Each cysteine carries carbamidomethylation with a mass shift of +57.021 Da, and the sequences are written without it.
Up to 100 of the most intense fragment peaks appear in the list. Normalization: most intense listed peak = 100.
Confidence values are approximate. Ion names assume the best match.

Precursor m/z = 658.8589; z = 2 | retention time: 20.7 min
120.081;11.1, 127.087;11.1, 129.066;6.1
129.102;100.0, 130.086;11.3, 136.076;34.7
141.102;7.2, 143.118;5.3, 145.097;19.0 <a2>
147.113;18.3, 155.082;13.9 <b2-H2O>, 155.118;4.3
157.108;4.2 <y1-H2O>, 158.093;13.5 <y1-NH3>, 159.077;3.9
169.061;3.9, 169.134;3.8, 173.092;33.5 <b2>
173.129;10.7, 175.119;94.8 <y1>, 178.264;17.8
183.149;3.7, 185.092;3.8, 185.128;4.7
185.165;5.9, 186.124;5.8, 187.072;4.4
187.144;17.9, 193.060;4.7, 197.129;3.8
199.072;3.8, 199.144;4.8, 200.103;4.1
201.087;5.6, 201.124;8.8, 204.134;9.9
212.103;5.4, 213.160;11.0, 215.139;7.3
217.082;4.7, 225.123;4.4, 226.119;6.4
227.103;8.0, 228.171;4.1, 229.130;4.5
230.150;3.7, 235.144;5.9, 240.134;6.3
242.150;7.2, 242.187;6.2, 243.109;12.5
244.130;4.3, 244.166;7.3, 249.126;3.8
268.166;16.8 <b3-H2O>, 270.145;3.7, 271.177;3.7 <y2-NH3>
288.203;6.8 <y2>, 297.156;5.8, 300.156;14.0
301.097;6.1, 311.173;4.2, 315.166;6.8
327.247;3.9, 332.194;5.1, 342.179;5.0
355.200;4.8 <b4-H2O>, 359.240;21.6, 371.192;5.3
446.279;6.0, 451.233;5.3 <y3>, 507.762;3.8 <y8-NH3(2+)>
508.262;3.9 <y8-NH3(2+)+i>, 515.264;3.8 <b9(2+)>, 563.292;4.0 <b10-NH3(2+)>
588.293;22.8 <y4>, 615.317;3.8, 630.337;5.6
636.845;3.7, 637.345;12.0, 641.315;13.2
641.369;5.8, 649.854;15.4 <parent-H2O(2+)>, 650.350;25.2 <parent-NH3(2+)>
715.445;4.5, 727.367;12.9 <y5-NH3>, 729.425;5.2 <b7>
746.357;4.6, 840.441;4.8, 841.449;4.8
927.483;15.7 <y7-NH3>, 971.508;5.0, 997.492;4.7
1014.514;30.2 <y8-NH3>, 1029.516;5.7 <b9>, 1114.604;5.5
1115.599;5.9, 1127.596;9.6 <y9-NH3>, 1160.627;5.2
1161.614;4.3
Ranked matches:
* ATLSSIRHM[+31.9898]IR | 90%
Chemical formula: C54H97N19O17S | Calculated mass: 1315.7031 Da | Explained intensity: 37% | Bond coverage: 5 of 10 | Protein match: Large ribosomal subunit protein eL28 (RPL28, P46779) | Protein positions: 88-98 | Stretches of unproven order: A1-T2, L3-R7

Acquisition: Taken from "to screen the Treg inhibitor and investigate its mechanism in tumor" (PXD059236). The sample was sourced from Homo sapiens. Sample details: strain: HEK293T expressing RUNX1-Clu-Myc; genotype: overexpression of RUNX1-Clu-Myc; treatment: MG132 then Lanatoside C; dose: MG132 5 µM; time: MG132 1 h, then Lanatoside C 6 h. The protein sample was treated with trypsin for digestion. Spectra from Orbitrap Fusion Lumos, fragmentation method HCD.